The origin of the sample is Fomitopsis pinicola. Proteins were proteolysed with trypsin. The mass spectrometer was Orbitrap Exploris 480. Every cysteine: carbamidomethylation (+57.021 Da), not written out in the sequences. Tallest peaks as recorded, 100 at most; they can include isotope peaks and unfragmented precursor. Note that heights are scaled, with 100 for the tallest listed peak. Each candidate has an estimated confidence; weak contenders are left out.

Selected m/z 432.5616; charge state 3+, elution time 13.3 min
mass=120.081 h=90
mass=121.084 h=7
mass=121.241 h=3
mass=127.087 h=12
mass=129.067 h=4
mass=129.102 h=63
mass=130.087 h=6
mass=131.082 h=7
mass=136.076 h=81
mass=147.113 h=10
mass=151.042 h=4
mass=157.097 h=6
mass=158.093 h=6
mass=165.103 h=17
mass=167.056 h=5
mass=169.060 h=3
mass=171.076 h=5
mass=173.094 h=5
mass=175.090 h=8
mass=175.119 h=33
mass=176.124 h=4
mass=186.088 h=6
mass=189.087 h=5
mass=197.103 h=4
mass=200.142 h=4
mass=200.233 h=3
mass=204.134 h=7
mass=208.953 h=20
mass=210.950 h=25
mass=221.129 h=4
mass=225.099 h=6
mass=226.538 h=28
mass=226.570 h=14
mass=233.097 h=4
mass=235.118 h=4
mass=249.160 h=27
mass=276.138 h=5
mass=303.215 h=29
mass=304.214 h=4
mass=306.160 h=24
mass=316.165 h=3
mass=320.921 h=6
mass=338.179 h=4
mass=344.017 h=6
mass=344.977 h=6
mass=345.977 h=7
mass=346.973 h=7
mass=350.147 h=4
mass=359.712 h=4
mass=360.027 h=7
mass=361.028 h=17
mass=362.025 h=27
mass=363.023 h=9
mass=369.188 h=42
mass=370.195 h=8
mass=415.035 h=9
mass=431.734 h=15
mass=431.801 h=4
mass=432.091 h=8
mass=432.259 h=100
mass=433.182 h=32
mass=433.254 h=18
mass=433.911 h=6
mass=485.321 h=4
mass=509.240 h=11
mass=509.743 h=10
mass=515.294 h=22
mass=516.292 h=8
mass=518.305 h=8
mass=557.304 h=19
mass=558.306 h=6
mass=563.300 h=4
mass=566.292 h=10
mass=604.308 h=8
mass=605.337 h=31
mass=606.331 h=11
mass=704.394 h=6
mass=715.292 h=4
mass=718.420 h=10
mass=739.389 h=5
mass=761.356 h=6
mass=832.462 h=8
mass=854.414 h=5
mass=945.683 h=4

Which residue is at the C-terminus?
R (arginine).

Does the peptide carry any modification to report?
Nope.

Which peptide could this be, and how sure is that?
FQSTNISTNKR
Chance of being right: 99%

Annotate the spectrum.
m/z 120.081: F immonium
m/z 121.084: F immonium M+1
m/z 158.093: y1-NH3
m/z 175.119: y1
m/z 176.124: y1 M+1
m/z 276.138: b2
m/z 303.215: y2
m/z 359.712: y6++
m/z 518.305: y4
m/z 566.292: y10-NH3++
m/z 605.337: y5
m/z 718.420: y6
m/z 761.356: b7-NH3
m/z 832.462: y7

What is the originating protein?
GOLD domain-containing protein (FOMPIDRAFT_1160641, S8EFY7, Fomitopsis schrenkii), residues 187 to 197.

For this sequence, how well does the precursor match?
By calculation the m/z is 432.5616, which means an error of 0.0 ppm.

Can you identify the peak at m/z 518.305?
It is y4 at m/z 518.305: the last 4 residues (TNKR), charge 1+.